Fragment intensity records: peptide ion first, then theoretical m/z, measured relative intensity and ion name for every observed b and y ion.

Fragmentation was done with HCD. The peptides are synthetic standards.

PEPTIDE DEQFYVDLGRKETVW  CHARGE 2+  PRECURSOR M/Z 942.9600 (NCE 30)
(205.097,130) = y1+
(245.077,380) = b2+
(304.166,80) = y2+
(373.135,1000) = b3+
(494.782,20) = y8++
(520.204,450) = b4+
(601.830,20) = y10++
(662.351,30) = y5+
(683.267,120) = b5+
(683.362,40) = y11++
(740.857,50) = b12++
(756.896,70) = y12++
(782.336,60) = b6+
(791.381,70) = b13++
(820.925,50) = y13++
(840.915,50) = b14++
(875.473,150) = y7+
(885.446,30) = y14++
(897.362,20) = b7+
(988.557,220) = y8+
(1103.584,240) = y9+
(1202.653,220) = y10+
(1223.569,20) = b10+
(1351.664,20) = b11+
(1365.716,190) = y11+
(1480.707,20) = b12+
(1512.785,80) = y12+

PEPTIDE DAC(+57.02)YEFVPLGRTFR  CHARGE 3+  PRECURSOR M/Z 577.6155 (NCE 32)
(175.119,70) = y1+
(187.071,130) = b2+
(347.102,220) = b3+
(423.235,20) = y3+
(423.751,360) = y7++
(473.285,160) = y8++
(546.819,550) = y9++
(611.341,900) = y10++
(692.872,1000) = y11++
(772.888,370) = y12++
(846.494,110) = y7+

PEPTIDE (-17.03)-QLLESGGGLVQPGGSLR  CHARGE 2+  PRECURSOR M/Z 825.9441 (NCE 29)
(175.119,30) = y1+
(288.203,20) = y2+
(338.207,150) = b3+
(375.235,20) = y3+
(432.257,20) = y4+
(467.250,130) = b4+
(489.278,30) = y5+
(554.282,60) = b5+
(586.331,1000) = y6+
(592.823,10) = y13++
(611.304,20) = b6+
(668.325,70) = b7+
(714.389,450) = y7+
(725.346,270) = b8+
(813.458,270) = y8+
(838.430,100) = b9+
(926.542,60) = y9+
(937.499,30) = b10+
(983.563,80) = y10+
(1040.585,100) = y11+
(1097.606,160) = y12+
(1184.638,130) = y13+
(1313.681,10) = y14+

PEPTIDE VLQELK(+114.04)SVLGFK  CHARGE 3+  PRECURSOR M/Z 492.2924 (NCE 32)
(147.113,230) = y1+
(213.160,290) = b2+
(232.647,10) = y4++
(294.181,160) = y2+
(341.218,110) = b3+
(351.203,550) = y3+
(446.766,120) = y7++
(464.287,600) = y4+
(470.261,120) = b4+
(503.308,120) = y8++
(563.355,200) = y5+
(567.830,20) = y9++
(583.345,60) = b5+
(650.387,1000) = y6+
(688.401,100) = y11++
(892.525,220) = y7+
(912.515,10) = b7+
(1005.609,160) = y8+
(1134.652,170) = y9+

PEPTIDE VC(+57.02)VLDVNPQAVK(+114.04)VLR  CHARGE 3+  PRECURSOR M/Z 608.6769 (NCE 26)
(175.119,100) = y1+
(260.106,740) = b2+
(288.203,60) = y2+
(315.208,10) = y4++
(359.175,300) = b3+
(364.742,40) = y5++
(387.271,90) = y3+
(400.261,40) = y6++
(472.259,50) = b4+
(512.817,1000) = y8++
(569.838,170) = y9++
(587.286,160) = b5+
(619.372,90) = y10++
(629.409,190) = y4+
(676.886,250) = y11++
(686.354,110) = b6+
(728.478,210) = y5+
(733.428,550) = y12++
(782.962,730) = y13++
(799.515,360) = y6+
(862.977,120) = y14++
(927.573,60) = y7+
(1024.626,500) = y8+
(1096.546,20) = b10+
(1138.669,120) = y9+
(1237.738,10) = y10+
(1352.765,10) = y11+

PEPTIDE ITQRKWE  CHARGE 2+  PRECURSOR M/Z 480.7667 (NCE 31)
(148.060,80) = y1+
(215.139,90) = b2+
(334.140,70) = y2+
(373.701,50) = y5++
(407.240,260) = b6++
(424.225,800) = y6++
(618.336,120) = y4+
(627.394,300) = b5+
(746.394,570) = y5+
(813.473,50) = b6+
(847.442,1000) = y6+

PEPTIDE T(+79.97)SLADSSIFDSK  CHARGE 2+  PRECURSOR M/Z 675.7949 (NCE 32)
(147.113,120) = y1+
(234.145,360) = y2+
(349.172,140) = y3+
(382.137,90) = b3+
(496.240,300) = y4+
(609.324,90) = y5+
(696.356,140) = y6+
(783.388,350) = y7+
(898.415,400) = y8+
(969.452,1000) = y9+
(1082.536,110) = y10+
(1169.568,160) = y11+